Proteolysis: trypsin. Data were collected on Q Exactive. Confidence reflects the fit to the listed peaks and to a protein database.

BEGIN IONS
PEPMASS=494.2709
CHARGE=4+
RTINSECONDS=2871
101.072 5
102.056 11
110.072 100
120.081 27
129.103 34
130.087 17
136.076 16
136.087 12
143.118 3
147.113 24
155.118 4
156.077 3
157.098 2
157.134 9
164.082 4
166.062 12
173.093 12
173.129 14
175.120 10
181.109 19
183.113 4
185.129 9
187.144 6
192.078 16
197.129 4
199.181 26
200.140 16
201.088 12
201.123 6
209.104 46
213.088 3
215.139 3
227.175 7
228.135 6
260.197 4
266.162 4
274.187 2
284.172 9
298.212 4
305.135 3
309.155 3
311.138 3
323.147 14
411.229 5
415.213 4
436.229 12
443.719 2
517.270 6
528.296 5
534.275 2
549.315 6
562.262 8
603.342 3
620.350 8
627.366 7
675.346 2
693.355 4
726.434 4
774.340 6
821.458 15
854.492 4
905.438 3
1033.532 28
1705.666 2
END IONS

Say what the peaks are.
147.113 is y(1); 260.197 is y(2); 821.458 is y(6); 411.229 is y(6)^2+; 1033.532 is y(8); 517.270 is y(8)^2+; 209.104 is b(2); 323.147 is b(3); 436.229 is b(4); 549.315 is b(5); 620.350 is b(6); 129.103 is y(1)-18; 130.087 is y(1)-17; 305.135 is b(3)-18; 181.109 is a(2); 157.134 is int(IA-28); 185.129 is int(IA); 199.181 is int(LI-28); 200.140 is int(NL-28); 213.088 is int(PD); 227.175 is int(LI); 228.135 is int(NL); 298.212 is int(LIA); 562.262 is int(FREE); 774.340 is int(PDFREE); 102.056 is E immonium; 110.072 is H immonium; 120.081 is F immonium

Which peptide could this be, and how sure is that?
AHNLIAIAHPDFREELK (almost certain)

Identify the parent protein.
4-hydroxybutyrate CoA-transferase (HMPREF9195_01873, A0AA87NTL5, Treponema medium), residues 405 to 421.

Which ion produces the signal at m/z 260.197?
The peak at m/z 260.197 is y(2): the last 2 residues (LK), charge 1+.

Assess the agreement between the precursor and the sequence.
With a calculated m/z of 494.2693, the error comes to +3.1 ppm.

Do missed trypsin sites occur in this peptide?
missed=1; after R13.